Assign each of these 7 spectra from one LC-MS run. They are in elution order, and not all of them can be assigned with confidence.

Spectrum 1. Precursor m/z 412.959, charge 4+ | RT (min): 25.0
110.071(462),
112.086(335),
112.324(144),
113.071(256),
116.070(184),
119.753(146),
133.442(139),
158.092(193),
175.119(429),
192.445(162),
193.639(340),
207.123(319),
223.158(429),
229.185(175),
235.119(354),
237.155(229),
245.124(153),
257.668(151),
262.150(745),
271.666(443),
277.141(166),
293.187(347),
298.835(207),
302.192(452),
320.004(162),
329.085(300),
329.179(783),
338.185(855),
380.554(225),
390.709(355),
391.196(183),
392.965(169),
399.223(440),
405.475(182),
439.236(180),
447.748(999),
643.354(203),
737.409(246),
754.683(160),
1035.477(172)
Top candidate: [TMT6plex]-RSS[Phospho]DPHRLESR
Assignment confidence: 80%
Not ruled out: [TMT6plex]-RS[Phospho]SDPHRLESR [20%]
Identified fragments for the first candidate: 110.071 = imm H, 112.086 = imm R-NH3, 158.092 = y1-NH3+, 175.119 = y1+, 193.639 = b1++, 207.123 = int. PH-CO, 235.119 = int. PH, 237.155 = b2++, 245.124 = y2-NH3+, 262.150 = y2+, 271.666 = b3-H3PO4++, 298.835 = y7+++, 329.179 = b4-H3PO4++, 390.709 = y6-NH3++, 391.196 = y3+, 399.223 = y6++, 439.236 = y7-NH3++, 447.748 = y7++, 643.354 = y5-NH3+

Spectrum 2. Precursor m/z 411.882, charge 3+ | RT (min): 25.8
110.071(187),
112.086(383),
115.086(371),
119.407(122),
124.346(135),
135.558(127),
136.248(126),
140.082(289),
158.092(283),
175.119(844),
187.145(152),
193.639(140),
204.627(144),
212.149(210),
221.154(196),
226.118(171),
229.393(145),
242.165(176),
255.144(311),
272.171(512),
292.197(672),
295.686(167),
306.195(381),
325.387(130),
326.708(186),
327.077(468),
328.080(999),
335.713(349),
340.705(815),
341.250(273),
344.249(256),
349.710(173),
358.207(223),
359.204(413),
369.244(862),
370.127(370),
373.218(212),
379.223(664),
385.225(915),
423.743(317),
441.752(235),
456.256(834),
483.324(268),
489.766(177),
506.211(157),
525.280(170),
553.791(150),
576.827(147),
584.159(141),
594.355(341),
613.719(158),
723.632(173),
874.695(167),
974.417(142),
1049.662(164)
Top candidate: [TMT6plex]-RPQS[Phospho]PSPR
Assignment confidence: 99%
Identified fragments: 112.086 = imm R-NH3, 158.092 = y1-NH3+, 175.119 = y1+, 193.639 = b1++, 242.165 = b2++, 255.144 = y2-NH3+, 272.171 = y2+, 306.195 = b3++, 340.705 = b4-H3PO4++, 359.204 = y3+, 379.223 = precursor-H3PO4+++, 456.256 = y4+, 483.324 = b2+, 525.280 = y5-H3PO4+, 594.355 = b3-NH3+

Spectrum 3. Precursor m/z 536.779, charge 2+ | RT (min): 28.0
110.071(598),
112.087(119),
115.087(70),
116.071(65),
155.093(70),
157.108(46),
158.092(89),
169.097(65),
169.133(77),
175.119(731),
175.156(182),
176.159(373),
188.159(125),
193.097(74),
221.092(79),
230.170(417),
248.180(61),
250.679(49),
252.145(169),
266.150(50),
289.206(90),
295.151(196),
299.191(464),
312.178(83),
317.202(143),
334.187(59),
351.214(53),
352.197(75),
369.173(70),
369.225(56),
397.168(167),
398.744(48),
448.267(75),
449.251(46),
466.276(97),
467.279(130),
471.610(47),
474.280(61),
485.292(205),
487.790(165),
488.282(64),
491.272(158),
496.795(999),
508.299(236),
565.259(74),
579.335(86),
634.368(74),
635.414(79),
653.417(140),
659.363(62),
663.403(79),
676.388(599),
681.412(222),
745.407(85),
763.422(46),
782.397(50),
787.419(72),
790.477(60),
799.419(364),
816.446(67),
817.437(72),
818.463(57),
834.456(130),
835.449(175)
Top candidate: [TMT6plex]-S[Phospho]PAPVHR
Assignment confidence: 99%
Identified fragments: 110.071 = imm H, 112.087 = imm R-NH3, 157.108 = y1-H2O+, 158.092 = y1-NH3+, 175.119 = y1+, 230.170 = cleaved tag, 266.150 = int. PAP, 295.151 = y2-NH3+, 312.178 = y2+, 334.187 = int. PVH, 369.173 = a1+, 397.168 = b1+, 467.279 = b3-H3PO4+, 487.790 = precursor-H3PO4++, 491.272 = y4-NH3+, 508.299 = y4+, 565.259 = b3+, 579.335 = y5+, 659.363 = y6-NH3+, 663.403 = b5-H3PO4+, 676.388 = y6+

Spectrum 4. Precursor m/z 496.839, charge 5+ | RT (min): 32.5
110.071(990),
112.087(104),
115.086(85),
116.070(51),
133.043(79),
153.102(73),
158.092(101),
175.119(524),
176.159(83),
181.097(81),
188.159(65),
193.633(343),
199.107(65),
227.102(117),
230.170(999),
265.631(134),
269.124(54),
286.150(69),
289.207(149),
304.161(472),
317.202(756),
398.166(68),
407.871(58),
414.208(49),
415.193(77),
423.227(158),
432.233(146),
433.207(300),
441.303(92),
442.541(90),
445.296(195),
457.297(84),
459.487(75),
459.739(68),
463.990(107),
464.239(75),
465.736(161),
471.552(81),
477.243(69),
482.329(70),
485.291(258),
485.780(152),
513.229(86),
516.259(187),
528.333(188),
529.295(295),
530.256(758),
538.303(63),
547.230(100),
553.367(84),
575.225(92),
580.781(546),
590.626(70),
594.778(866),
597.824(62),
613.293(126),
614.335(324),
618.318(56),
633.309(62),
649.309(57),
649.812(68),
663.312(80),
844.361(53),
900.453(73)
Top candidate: [TMT6plex]-SPAEC[Carbamidomethyl]REEHSK[TMT6plex]T[Phospho]PEER
Assignment confidence: 99%
Identified fragments: 110.071 = imm H, 112.087 = imm R-NH3, 133.043 = imm C(cam), 158.092 = y1-NH3+, 175.119 = y1+, 199.107 = int. PE-CO, 227.102 = int. PE, 230.170 = cleaved tag, 265.631 = y4++, 286.150 = y2-H2O+, 289.207 = a1+, 304.161 = y2+, 317.202 = b1+, 415.193 = y3-H2O+, 433.207 = y3+, 442.541 = b9+++, 445.296 = int. SK[TMT6plex], 457.297 = a3+, 465.736 = b6++, 471.552 = b10+++, 477.243 = precursor-H3PO4^5, 485.291 = b3+, 485.780 = y6-H3PO4++, 513.229 = y4-NH3+, 529.295 = y7-H3PO4++, 530.256 = y4+, 575.225 = int. EC[Carbamidomethyl]RE, 594.778 = b8++, 597.824 = y8-H3PO4++, 613.293 = y5-H3PO4+, 614.335 = b4+, 663.312 = b9++

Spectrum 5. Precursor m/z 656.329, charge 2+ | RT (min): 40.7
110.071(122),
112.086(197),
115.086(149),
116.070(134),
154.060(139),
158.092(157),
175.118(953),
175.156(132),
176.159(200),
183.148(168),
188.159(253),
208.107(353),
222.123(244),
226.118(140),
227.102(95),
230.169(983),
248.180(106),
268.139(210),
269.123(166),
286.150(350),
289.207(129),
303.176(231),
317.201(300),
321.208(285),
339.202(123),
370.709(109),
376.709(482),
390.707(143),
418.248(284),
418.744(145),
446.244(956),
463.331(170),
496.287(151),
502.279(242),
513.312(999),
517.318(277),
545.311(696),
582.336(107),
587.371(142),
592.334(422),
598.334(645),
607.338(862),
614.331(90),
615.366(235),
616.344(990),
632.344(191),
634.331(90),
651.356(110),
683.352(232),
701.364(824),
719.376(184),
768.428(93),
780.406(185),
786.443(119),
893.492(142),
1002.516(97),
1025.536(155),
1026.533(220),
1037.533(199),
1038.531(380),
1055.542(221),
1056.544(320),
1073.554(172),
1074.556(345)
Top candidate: [TMT6plex]-SEVSS[Phospho]PIQR
Assignment confidence: 99%
Identified fragments: 112.086 = imm R-NH3, 158.092 = y1-NH3+, 175.118 = y1+, 230.169 = cleaved tag, 286.150 = y2-NH3+, 289.207 = a1+, 303.176 = y2+, 317.201 = b1+, 339.202 = int. PIQ, 418.248 = a2+, 446.244 = b2+, 496.287 = y4-NH3+, 513.312 = y4+, 517.318 = a3+, 545.311 = b3+, 582.336 = y5-H3PO4+, 607.338 = precursor-H3PO4++, 614.331 = b4-H2O+, 632.344 = b4+, 701.364 = b5-H3PO4+, 768.428 = y7-H3PO4+

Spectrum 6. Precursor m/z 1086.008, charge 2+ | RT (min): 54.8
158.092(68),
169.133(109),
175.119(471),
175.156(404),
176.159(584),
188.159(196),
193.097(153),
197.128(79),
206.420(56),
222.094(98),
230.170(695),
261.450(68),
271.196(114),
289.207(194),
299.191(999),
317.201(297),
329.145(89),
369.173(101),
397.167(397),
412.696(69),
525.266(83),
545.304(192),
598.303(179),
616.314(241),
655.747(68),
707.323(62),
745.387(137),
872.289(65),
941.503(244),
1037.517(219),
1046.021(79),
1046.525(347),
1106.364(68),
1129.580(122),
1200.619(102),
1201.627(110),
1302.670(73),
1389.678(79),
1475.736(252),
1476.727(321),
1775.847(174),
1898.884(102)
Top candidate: [TMT6plex]-S[Phospho]PSDSSTASTPVAEQIER
Assignment confidence: 70%
Not ruled out: [TMT6plex]-SPSDS[Phospho]STASTPVAEQIER [10%]; [TMT6plex]-SPS[Phospho]DSSTASTPVAEQIER [5%]
Identified fragments for the first candidate: 158.092 = y1-NH3+, 175.119 = y1+, 230.170 = cleaved tag, 329.145 = int. AEQ, 369.173 = a1+, 397.167 = b1+, 525.266 = int. PVAEQ, 545.304 = y4+, 598.303 = b4-H3PO4+, 745.387 = y6+, 941.503 = y8+, 1129.580 = y10+, 1200.619 = y11+, 1201.627 = y11+ 13C, 1475.736 = y14+, 1476.727 = y14+ 13C

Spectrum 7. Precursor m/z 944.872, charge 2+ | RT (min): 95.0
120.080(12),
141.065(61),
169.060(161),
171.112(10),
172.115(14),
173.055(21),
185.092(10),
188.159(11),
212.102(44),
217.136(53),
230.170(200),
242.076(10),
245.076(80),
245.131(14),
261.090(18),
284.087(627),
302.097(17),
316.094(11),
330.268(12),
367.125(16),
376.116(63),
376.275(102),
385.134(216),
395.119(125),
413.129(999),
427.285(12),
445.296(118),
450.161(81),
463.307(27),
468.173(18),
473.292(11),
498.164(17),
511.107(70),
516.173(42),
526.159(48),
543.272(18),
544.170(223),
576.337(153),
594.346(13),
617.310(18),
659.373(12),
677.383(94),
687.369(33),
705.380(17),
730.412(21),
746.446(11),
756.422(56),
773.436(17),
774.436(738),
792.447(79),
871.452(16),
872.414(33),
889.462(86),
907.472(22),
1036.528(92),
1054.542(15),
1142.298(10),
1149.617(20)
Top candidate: [Acetyl]-S[Phospho]GDEMIFDPTMS[Phospho]K[TMT6plex]
Assignment confidence: 90%
Not ruled out: [Acetyl]-S[Phospho]GDEMIFDPT[Phospho]MSK[TMT6plex] [10%]
Identified fragments for the first candidate: 120.080 = imm F, 169.060 = b2-H3PO4+, 173.055 = int. GD, 217.136 = int. MI-CO, 230.170 = cleaved tag, 245.076 = int. DE, 245.131 = int. MI, 261.090 = int. EM, 284.087 = b3-H3PO4+, 302.097 = int. GDE, 376.116 = int. DEM, 376.275 = y1+, 413.129 = b4-H3PO4+, 445.296 = y2-H3PO4+, 511.107 = b4+, 543.272 = y2+, 544.170 = b5-H3PO4+, 576.337 = y3-H3PO4+, 677.383 = y4-H3PO4+, 774.436 = y5-H3PO4+, 872.414 = y5+, 889.462 = y6-H3PO4+, 1036.528 = y7-H3PO4+, 1149.617 = y8-H3PO4+

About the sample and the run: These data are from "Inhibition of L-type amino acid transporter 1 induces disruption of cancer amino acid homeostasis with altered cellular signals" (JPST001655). Derived from Homo sapiens. Phosphoproteomics of three human biliary tract cancer cell lines treated briefly with the LAT1 inhibitor JPH203 versus untreated controls. Cells were treated for 15 or 30 minutes to find immediate phosphorylation signaling changes. Sample conditions: material: biliary tract cancer cells; strain: KKU-100; time: 30 min; extract: Fe(III)-IMAC phosphopeptide enrichment. Proteins were digested with trypsin. Run on Q Exactive.